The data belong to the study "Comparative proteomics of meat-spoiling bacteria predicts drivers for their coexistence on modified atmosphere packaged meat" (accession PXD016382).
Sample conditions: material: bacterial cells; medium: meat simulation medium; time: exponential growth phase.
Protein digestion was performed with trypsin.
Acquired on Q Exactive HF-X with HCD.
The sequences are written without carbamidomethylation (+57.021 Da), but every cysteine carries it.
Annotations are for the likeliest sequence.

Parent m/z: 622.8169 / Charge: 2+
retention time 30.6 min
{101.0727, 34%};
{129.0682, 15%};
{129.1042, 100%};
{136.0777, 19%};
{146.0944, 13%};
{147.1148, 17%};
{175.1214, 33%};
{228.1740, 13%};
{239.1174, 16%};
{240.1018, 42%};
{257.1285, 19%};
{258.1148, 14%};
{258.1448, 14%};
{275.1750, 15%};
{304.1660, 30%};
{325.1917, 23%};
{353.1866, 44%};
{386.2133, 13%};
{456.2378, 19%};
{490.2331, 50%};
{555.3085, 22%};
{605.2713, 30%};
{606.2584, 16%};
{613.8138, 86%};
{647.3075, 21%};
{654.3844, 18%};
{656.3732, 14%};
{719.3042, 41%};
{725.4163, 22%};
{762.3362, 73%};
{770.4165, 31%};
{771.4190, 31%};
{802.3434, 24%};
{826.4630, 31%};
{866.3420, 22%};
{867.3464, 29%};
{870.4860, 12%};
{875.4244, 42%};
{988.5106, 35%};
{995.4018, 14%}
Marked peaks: 147.1148 [y1]; 275.1750 [y2]; 647.3075 [y5]; 762.3362 [y6]; 875.4244 [y7]; 988.5106 [y8]; 257.1285 [b2]; 129.1042 [y1-H2O]; 258.1448 [y2-NH3]; 239.1174 [b2-H2O]; 240.1018 [b2-NH3]; 353.1866 [b3-NH3]; 101.0727 [a1]; 613.8138 [precursor-H2O^2+]
Ranked matches:
- QQLIDDQEQK [confident, 99%]
Mods: none | Formula: C51H85N15O21 | Monoisotopic mass: 1243.6044 Da | Intensity explained: 48% | Protein match: Ribonuclease Y (rny, A0AAW9JNU4) | Position in protein: 121-130 | Protein's organism: Carnobacterium maltaromaticum | Measured neutral mass: 1243.619 Da | Residues whose order the peaks leave open: D6-E8
Likely interfering peptide: VKEEGLNVQM[+15.9949]NDGEER/3 at m/z 621.63, with 175.1214 [y1]; 228.1740 [b2]; 304.1660 [y2]; 490.2331 [y4]; 656.3732 [b6]; 719.3042 [y6]; 770.4165 [b7]; 866.3420 [y7]